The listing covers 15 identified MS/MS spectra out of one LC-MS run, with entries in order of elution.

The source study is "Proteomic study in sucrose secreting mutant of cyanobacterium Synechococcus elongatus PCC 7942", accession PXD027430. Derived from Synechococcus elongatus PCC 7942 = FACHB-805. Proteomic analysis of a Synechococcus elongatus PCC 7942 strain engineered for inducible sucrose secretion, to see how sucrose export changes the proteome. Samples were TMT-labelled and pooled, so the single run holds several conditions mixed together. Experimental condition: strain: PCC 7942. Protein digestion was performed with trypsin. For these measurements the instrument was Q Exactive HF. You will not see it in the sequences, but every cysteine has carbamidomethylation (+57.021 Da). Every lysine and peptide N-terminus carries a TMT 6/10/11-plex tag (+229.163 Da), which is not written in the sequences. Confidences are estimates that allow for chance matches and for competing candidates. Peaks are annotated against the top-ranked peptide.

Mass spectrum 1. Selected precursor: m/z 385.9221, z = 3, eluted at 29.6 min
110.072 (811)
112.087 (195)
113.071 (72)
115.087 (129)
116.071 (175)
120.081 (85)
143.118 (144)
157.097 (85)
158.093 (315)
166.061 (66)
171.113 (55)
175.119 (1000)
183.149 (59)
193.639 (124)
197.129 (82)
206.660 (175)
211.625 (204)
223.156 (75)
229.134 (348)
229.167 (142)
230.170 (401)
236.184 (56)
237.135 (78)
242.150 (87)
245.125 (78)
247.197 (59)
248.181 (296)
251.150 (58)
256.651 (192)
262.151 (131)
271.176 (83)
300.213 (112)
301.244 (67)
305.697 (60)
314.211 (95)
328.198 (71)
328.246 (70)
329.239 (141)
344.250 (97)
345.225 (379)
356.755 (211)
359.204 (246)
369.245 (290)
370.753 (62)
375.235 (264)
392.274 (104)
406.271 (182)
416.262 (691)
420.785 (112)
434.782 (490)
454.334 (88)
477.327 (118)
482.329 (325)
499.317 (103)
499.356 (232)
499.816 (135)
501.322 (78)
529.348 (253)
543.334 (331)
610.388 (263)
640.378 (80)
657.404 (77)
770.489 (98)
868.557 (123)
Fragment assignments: y1 = 175.119; y4 = 416.262; b6 2+ = 434.782; tag ion = 230.170; y3 = 345.225; b2-NH3 = 482.329; y1-NH3 = 158.093; b3-NH3 = 610.388; y5 = 529.348; b2 = 499.356; imm(R-NH3) = 112.087; b5 2+ = 406.271; GI-CO internal = 143.118; b1 2+ = 193.639; b6 = 868.557; y7 = 770.489; b3 2+ = 314.211; LQ internal = 242.150; y2-NH3 = 271.176; y6-NH3 = 640.378; y6 = 657.404; y3-NH3 = 328.198; b4 2+ = 370.753; b3-NH3 2+ = 305.697; GI internal = 171.113
Top candidate: RLQLAGIR (99%)

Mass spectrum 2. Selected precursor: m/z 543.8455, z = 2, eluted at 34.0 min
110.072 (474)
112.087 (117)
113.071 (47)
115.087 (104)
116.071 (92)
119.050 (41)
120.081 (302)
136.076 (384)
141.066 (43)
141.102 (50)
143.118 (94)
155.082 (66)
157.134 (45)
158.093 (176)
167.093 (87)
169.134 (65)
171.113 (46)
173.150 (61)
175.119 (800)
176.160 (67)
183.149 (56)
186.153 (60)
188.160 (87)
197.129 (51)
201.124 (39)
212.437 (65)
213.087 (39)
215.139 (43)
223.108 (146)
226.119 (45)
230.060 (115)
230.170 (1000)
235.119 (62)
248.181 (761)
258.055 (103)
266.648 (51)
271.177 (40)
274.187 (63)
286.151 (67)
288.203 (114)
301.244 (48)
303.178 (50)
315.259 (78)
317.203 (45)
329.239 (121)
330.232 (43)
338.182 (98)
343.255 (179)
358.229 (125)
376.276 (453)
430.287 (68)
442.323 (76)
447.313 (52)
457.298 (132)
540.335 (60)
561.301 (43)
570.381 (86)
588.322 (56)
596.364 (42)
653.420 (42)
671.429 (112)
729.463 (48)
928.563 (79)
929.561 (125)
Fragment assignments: tag ion = 230.170; y1 = 175.119; y1-NH3 = 158.093; b2 = 457.298; b1 = 358.229; imm(R-NH3) = 112.087; b4 = 671.429; b3 = 570.381; y2-NH3 = 286.151; y2 = 303.178; y6 = 729.463; a1 = 330.232; b4-H2O = 653.420
Top candidate: QVITLQR (99%)

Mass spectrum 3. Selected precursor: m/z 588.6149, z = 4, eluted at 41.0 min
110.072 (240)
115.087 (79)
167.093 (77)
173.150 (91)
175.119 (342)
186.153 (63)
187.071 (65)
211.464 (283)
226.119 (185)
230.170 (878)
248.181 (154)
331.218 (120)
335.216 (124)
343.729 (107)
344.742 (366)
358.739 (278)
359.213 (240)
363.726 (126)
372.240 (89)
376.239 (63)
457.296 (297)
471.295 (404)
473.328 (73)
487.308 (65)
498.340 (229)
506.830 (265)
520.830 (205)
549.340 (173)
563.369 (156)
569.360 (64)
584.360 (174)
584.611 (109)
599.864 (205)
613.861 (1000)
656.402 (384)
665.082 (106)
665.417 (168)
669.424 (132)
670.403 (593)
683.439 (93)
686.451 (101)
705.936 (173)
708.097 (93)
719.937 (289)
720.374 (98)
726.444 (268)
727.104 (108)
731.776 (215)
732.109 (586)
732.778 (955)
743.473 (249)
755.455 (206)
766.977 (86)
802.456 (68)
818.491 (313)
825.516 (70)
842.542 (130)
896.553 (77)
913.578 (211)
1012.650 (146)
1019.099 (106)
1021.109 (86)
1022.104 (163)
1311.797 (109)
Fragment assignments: b7 2+ = 613.861; tag ion = 230.170; b8 2+ = 670.403; b4 2+ = 471.295; y11 2+ = 656.402; y1 = 175.119; y14 2+ = 818.491; y7 2+ = 457.296; b9 2+ = 719.937; b2 2+ = 358.739; b15 3+ = 726.444; y8 2+ = 506.830; y5 = 743.473; b1 = 359.213; y7 = 913.578; b10 2+ = 755.455; b5 2+ = 520.830; PQ internal = 226.119; p-NH3 4+ = 584.360; y12 2+ = 705.936; b6 2+ = 549.340; y15 3+ isotope = 665.417; y9 2+ = 563.369; y8 = 1012.650; y4-NH3 = 669.424; y6 = 842.542; y5-NH3 2+ = 363.726; y4-NH3 2+ = 335.216; a1 = 331.218; p-NH3 4+ isotope = 584.611; y11 = 1311.797; y4 2+ = 343.729; y15 3+ = 665.082; y4 = 686.451; y5 2+ = 372.240; y7-NH3 = 896.553; y6-NH3 = 825.516; GE internal = 187.071; GPGK internal = 569.360
Top candidate: EKPQVGEIVAVGPGKR (99%)

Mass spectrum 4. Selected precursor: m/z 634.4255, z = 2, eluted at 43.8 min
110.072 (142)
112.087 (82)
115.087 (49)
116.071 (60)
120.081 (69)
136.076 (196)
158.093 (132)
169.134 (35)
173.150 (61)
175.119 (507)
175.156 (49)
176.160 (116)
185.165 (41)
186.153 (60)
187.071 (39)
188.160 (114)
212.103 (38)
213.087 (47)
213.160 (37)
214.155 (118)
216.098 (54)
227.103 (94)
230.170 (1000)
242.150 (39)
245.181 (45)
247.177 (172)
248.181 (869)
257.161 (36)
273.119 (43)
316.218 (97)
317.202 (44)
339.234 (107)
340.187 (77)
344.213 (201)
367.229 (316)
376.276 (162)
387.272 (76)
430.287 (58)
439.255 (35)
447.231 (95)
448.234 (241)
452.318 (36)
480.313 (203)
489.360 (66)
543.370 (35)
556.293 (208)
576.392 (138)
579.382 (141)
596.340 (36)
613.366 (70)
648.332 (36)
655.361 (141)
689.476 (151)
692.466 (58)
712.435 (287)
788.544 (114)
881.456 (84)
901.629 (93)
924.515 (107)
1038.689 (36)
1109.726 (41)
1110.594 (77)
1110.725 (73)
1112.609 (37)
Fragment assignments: tag ion = 230.170; b1 = 367.229; b2 = 480.313; y1 = 376.276; y4 = 689.476; imm(H) = 110.072; b3 = 579.382; y3 = 576.392; y5 = 788.544; a1 = 339.234; y6 = 901.629; y2 = 489.360; b4 = 692.466; a2 = 452.318
Top candidate: HLVLSLK (90%)
Further peaks fit a co-eluting peptide: NPDVPELVR (2+), giving y1 = 175.119; y3 = 387.272; b3 = 556.293; y5 = 613.366; b4 = 655.361; y6 = 712.435; b6 = 881.456; y8 = 924.515

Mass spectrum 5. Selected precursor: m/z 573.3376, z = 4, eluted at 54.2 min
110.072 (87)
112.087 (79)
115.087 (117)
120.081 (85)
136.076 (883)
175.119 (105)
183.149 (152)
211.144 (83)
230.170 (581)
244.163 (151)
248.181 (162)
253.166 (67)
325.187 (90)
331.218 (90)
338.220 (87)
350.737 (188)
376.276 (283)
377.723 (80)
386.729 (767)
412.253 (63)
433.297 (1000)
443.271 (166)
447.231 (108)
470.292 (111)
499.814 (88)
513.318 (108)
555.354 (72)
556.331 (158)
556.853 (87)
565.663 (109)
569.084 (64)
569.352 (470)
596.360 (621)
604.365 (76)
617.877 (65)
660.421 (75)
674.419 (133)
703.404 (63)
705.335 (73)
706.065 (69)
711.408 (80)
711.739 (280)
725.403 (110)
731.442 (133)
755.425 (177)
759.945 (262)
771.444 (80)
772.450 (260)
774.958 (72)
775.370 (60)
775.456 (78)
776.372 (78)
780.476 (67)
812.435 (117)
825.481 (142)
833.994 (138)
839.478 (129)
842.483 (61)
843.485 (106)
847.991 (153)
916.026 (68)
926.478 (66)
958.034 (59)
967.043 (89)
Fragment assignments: y2 = 433.297; imm(Y) = 136.076; b5 2+ = 386.729; y3 = 596.360; tag ion = 230.170; b8-NH3 2+ = 569.352; y1 = 376.276; y11 2+ = 759.945; b5 = 772.450; b5-NH3 = 755.425; b6 2+ = 443.271; b13 2+ = 847.991; PL-CO internal = 183.149; b2 2+ = 244.163; b11-NH3 2+ = 731.442; b10-NH3 2+ = 674.419; b13-NH3 2+ = 839.478; y5 = 812.435; b2-NH3 = 470.292; y4 = 725.403; b13 3+ = 565.663; PLN internal = 325.187; b1 = 331.218; b7 2+ = 499.814; PL internal = 211.144; b5-H2O 2+ = 377.723; imm(R-NH3) = 112.087; b12-NH3 2+ isotope = 775.456; b12-NH3 2+ = 774.958; y6 = 926.478; b9-NH3 2+ = 617.877; p-NH3 4+ = 569.084; y10 2+ = 703.404; b15 2+ = 958.034
Top candidate: TRLGDILRPLNSEYGK (99%)
Further peaks fit a co-eluting peptide: TPLTEAVAAADSQGR (3+), giving y1 = 175.119; y4 = 447.231; b5 = 771.444; y8 = 775.370; b6 = 842.483

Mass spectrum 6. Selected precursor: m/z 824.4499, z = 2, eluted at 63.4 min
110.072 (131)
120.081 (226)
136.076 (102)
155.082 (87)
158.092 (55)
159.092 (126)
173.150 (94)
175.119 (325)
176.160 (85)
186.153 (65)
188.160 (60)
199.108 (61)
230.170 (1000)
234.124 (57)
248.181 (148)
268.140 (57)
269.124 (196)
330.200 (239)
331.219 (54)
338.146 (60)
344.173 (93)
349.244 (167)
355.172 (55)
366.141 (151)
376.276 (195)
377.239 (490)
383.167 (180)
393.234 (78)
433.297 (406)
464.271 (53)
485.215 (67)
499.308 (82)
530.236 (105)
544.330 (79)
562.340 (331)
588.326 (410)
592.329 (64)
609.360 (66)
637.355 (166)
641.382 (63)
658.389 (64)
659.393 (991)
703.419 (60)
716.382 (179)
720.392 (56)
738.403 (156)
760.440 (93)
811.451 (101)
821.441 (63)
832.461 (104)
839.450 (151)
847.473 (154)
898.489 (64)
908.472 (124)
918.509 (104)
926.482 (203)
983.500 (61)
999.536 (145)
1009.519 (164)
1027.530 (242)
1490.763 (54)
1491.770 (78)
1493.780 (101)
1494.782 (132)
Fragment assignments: tag ion = 230.170; y5 = 588.326; y1 = 175.119; imm(W) = 159.092; b6 = 832.461; y2-NH3 = 344.173; b5 = 703.419; y1-NH3 = 158.092; b1 = 331.219
Top candidate: TGTTIEIDGAVWR (90%)
Further peaks fit a co-eluting peptide: FPYTTSTPGNNFASTPEGK (3+), giving y1 = 376.276; y2 = 433.297; y3 = 562.340; b3 = 637.355; y4 = 659.393; b4 = 738.403; y5 = 760.440; b5 = 839.450; y6 = 847.473; y7 = 918.509; b6 = 926.482; b7 = 1027.530

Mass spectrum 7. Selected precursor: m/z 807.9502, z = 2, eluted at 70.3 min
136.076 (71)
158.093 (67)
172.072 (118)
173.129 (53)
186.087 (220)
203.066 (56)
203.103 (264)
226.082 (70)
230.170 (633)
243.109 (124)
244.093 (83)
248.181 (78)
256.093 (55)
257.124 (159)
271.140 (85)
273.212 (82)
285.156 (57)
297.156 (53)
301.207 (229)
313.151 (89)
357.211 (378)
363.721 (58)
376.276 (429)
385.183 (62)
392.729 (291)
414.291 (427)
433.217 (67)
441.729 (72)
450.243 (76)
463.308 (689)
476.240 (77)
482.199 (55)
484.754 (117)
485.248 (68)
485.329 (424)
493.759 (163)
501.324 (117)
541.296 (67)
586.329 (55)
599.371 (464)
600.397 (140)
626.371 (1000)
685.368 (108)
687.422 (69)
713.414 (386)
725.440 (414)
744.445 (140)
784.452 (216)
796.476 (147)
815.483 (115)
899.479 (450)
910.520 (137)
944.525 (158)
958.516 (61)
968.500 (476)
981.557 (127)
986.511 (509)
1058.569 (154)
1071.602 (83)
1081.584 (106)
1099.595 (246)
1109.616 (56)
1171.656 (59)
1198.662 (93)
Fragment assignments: tag ion = 230.170; y2 = 203.103; b1 = 301.207; b8 = 944.525; b9 = 1058.569; b4 = 600.397; b6 = 744.445; b3 = 501.324; b7 = 815.483; y3-H2O = 313.151; a1 = 273.212; b5 = 687.422; b10 = 1171.656
Top candidate: ATVVSGAENLIQPS (90%)
Further peaks fit a co-eluting peptide: ALANNADSLVNGAANAVYSK (3+), giving y1 = 376.276; b2 = 414.291; y2 = 463.308; b3 = 485.329; b4 = 599.371; y3 = 626.371; b5 = 713.414; y4 = 725.440; b6 = 784.452; y5 = 796.476; b7 = 899.479; y6 = 910.520; y7 = 981.557; b8 = 986.511; b9 = 1099.595; y9 = 1109.616; b10 = 1198.662

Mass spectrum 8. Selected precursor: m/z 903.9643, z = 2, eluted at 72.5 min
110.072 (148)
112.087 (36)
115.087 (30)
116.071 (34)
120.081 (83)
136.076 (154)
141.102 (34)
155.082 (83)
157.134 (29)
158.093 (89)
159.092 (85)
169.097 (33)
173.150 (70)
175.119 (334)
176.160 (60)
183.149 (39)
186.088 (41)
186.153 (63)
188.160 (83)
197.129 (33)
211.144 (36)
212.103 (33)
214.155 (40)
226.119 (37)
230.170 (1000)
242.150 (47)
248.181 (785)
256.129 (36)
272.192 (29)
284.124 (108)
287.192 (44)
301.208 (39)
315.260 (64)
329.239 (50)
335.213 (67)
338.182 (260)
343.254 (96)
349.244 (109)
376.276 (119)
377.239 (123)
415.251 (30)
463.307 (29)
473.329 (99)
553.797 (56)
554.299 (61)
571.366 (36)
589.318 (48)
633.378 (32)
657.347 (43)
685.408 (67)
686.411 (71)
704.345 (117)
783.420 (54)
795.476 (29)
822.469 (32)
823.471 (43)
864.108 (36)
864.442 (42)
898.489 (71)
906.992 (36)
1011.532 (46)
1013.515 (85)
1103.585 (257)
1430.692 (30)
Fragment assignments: tag ion = 230.170; y1 = 175.119; y2 = 338.182; y10 = 1103.585; imm(Y) = 136.076; b1 = 377.239; b4 = 704.345; a1 = 349.244; y1-NH3 = 158.093; imm(F) = 120.081; b3 = 589.318; GAI internal = 242.150; PGA internal = 226.119; imm(R-NH3) = 112.087; y13 = 1430.692
Top candidate: FPDDPGAIALQDYR (90%)

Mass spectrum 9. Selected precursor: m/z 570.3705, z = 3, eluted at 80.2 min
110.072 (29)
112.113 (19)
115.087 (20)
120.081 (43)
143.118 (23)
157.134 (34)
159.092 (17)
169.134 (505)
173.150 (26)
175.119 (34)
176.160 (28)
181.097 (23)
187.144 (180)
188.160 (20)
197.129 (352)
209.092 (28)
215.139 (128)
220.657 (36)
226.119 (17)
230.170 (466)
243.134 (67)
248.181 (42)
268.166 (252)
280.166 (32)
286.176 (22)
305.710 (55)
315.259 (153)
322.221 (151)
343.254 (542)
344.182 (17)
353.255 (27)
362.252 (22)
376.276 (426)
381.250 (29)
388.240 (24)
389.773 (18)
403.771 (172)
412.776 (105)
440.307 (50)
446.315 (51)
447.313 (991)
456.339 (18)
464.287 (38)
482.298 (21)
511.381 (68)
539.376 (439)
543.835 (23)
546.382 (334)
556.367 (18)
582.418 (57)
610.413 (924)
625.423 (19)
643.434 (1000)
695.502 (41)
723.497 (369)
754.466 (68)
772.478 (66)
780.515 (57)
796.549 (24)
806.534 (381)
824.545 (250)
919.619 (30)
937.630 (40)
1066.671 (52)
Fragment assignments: y4 = 643.434; y2 = 447.313; b4 = 610.413; b1 = 343.254; PV-CO internal = 169.134; tag ion = 230.170; b3 = 539.376; y1 = 376.276; b6-H2O = 806.534; b5 = 723.497; PV internal = 197.129; y3 = 546.382; PVA internal = 268.166; b6 = 824.545; LT-CO internal = 187.144; a1 = 315.259; y4 2+ = 322.221; LT internal = 215.139; y5-H2O = 754.466; a3 = 511.381; LE internal = 243.134; y5 = 772.478; a4 = 582.418; b8 = 1066.671; b2 = 440.307; a5 = 695.502; b7 = 937.630; b7-H2O = 919.619; PVAL internal = 381.250; a6 = 796.549; ALT internal = 286.176; PVALT internal = 482.298; y4-H2O = 625.423; TLE internal = 344.182
Top candidate: LPVALTLEPVAK (99%)

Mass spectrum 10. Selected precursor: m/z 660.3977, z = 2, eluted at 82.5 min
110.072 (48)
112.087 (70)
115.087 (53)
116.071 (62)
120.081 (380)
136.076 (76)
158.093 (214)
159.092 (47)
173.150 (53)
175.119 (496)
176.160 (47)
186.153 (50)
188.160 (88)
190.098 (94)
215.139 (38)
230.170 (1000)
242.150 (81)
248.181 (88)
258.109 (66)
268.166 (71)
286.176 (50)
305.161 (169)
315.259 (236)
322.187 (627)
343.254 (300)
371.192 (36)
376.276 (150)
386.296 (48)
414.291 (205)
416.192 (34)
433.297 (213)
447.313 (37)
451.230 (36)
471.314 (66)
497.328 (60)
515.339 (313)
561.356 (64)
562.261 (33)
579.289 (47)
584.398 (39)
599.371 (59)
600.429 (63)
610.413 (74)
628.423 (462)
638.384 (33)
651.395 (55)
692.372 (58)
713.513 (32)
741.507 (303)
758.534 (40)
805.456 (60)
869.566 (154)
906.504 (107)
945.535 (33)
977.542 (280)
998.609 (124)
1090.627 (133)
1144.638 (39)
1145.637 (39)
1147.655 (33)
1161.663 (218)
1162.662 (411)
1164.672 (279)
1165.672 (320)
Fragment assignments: tag ion = 230.170; y2 = 322.187; y1 = 175.119; b4 = 628.423; imm(F) = 120.081; b3 = 515.339; b5 = 741.507; b1 = 343.254; y8 = 977.542; a1 = 315.259; y1-NH3 = 158.093; b2 = 414.291; y2-NH3 = 305.161; b6 = 869.566; b7 = 998.609; y7 = 906.504; LQ internal = 242.150; b4-H2O = 610.413; ATL-H2O internal = 268.166; imm(R-NH3) = 112.087; QE internal = 258.109; a4 = 600.429; y6 = 805.456; b3-H2O = 497.328; y5 = 692.372; p-H2O 2+ = 651.395; ATL internal = 286.176; a2 = 386.296; y4 = 579.289; TL internal = 215.139; y3 = 451.230; LQE internal = 371.192; y4-NH3 = 562.261; a5 = 713.513
Top candidate: LATLLQEFR (99%)

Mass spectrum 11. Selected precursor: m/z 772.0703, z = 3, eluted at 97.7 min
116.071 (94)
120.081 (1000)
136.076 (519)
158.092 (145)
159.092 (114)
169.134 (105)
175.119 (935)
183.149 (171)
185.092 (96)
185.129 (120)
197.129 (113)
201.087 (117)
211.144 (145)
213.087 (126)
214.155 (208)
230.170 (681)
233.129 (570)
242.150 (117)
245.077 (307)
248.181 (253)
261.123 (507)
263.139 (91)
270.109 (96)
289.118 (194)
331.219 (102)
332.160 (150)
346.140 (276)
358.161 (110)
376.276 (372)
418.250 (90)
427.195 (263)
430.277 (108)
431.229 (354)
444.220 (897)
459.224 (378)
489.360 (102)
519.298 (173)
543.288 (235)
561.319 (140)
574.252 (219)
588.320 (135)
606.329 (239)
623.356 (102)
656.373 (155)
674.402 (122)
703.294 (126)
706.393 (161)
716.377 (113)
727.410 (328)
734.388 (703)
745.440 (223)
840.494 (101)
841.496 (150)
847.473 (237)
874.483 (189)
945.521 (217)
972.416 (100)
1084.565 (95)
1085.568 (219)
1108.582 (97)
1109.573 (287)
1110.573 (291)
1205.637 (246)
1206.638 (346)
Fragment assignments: imm(F) = 120.081; y1 = 175.119; b5 = 734.388; tag ion = 230.170; PY-CO internal = 233.129; imm(Y) = 136.076; PY internal = 261.123; y11 isotope = 1206.638; b8 isotope = 1110.573; b8 = 1109.573; y11 = 1205.637; b4 = 606.329; b6 = 847.473; y7 = 745.440; y9 = 945.521; QL-CO internal = 214.155; y8 = 874.483; b3 = 519.298; a5 = 706.393; PYA internal = 332.160; y1-NH3 = 158.092; y5 = 561.319; b4-H2O = 588.320; DP internal = 213.087; y6 = 674.402; AL internal = 185.129; QL internal = 242.150; AE internal = 201.087; b5-H2O = 716.377; y4 = 430.277; b1 = 331.219; y10 = 1108.582; DP-CO internal = 185.092; b2 = 418.250
Top candidate: TSTSQLFDPYAEALMAIAR (99%)

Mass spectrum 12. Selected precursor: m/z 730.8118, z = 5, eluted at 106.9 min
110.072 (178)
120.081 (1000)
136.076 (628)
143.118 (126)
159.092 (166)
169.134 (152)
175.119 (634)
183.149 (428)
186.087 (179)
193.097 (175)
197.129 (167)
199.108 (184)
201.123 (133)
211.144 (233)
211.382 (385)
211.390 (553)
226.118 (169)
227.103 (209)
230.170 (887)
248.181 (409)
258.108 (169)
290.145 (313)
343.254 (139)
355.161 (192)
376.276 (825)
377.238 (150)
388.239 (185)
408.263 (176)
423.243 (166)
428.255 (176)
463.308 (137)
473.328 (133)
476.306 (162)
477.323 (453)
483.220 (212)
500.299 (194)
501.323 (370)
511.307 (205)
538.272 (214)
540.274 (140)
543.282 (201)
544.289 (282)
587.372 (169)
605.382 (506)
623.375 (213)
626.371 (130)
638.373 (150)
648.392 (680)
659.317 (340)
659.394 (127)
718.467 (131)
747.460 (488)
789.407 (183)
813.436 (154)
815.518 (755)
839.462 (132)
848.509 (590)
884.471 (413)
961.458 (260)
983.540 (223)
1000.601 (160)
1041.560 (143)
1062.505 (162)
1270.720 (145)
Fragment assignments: imm(F) = 120.081; tag ion = 230.170; y1 = 376.276; y5 = 815.518; b4 = 648.392; b6 = 848.509; y3 = 605.382; b5 = 747.460; y2 = 477.323; b3 = 501.323; PEQQ internal = 483.220; PEQ internal = 355.161; b2 = 388.239; y5 2+ = 408.263; y3-H2O = 587.372; y7 = 1000.601; a3 = 473.328; y4 = 718.467
Top candidate: SAIFVTPEQQPIAEAAIAAAAQELGQPIQTK (90%)

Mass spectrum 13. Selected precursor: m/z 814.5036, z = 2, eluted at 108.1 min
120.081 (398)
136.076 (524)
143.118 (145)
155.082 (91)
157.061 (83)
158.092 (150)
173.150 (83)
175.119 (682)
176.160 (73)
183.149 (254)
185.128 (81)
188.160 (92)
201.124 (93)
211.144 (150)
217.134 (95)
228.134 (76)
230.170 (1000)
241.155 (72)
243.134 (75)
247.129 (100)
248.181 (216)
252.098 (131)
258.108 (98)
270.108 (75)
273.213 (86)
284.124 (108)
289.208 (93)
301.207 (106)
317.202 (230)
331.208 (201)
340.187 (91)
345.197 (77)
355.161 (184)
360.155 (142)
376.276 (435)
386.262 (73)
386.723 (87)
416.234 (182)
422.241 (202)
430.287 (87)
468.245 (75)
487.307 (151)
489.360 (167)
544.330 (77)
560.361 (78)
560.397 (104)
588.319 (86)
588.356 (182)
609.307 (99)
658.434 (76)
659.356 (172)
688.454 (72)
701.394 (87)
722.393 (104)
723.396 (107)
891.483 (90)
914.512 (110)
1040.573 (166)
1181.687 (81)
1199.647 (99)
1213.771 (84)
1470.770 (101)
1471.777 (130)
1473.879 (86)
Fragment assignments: tag ion = 230.170; y1 = 175.119; b2 = 416.234; b5 = 659.356; y1-NH3 = 158.092; b8 = 914.512; b1 = 301.207; a1 = 273.213; b4 = 588.319
Top candidate: ADTAAIAALVTLLR (90%)
Further peaks fit a co-eluting peptide: SLGTPIEAVAEGVR (2+), giving y3 = 331.208; b2 = 430.287; b3 = 487.307; b4 = 588.356; y7 = 701.394; y10 = 1040.573

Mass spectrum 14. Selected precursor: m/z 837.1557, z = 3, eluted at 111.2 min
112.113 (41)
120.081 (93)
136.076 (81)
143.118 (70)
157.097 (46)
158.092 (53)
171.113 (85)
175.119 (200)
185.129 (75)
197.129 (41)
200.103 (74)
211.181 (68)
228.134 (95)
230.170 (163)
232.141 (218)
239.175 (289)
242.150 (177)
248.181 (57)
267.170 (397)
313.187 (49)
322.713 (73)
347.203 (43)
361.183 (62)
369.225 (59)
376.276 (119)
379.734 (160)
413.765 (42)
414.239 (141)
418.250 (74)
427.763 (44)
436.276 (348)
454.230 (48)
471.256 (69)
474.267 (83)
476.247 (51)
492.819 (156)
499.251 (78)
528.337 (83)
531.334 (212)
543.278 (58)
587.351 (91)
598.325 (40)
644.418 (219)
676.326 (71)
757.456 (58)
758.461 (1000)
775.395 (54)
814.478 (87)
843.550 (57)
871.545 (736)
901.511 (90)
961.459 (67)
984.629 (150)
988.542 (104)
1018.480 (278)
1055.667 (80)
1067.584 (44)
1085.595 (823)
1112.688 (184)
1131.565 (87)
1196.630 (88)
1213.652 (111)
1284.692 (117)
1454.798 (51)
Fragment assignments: b5 = 758.461; y11 = 1085.595; b6 = 871.545; b4 = 644.418; y2 = 232.141; b3 = 531.334; y1 = 175.119; b9 = 1112.688; IAG internal = 242.150; tag ion = 230.170; b7 = 984.629; y13 = 1284.692; y12 = 1213.652; y10 = 988.542; LN internal = 228.134; y5 = 587.351; y9 = 901.511; y12-NH3 = 1196.630; y8 = 814.478; GL internal = 171.113; y4 = 474.267; b8 = 1055.667; PSSGGI internal = 499.251; IA internal = 185.129; b2 = 418.250; AQ internal = 200.103; GL-CO internal = 143.118; y3 = 361.183; y7 = 757.456; a6 = 843.550; y1-NH3 = 158.092; y15 = 1454.798; LAQ internal = 313.187; y11-H2O = 1067.584; y12-H2O 2+ = 598.325
Top candidate: STLLNLIAGLAQPSSGGIILEGR (99%)

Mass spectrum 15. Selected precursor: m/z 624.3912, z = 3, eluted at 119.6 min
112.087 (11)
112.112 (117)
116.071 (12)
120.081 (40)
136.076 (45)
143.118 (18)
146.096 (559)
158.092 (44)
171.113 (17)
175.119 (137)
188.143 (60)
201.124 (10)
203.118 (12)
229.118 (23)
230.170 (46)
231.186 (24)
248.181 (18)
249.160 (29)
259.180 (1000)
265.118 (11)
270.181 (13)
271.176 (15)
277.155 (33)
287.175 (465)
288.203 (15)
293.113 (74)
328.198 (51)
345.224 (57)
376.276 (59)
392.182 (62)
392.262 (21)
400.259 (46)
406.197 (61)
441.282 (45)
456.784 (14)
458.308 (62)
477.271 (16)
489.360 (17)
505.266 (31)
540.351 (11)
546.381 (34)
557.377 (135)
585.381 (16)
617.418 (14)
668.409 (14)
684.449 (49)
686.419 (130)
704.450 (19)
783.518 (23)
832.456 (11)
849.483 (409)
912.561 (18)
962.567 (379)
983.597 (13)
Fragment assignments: y1 = 376.276; b4 = 684.449; tag ion = 230.170; y3 = 546.381; b5 = 783.518; y5 = 704.450; b6 = 912.561; y2 = 489.360; b3 = 585.381; y4 = 617.418; b7 = 983.597
Top candidate: LLEVVEAALSAGLK (90%)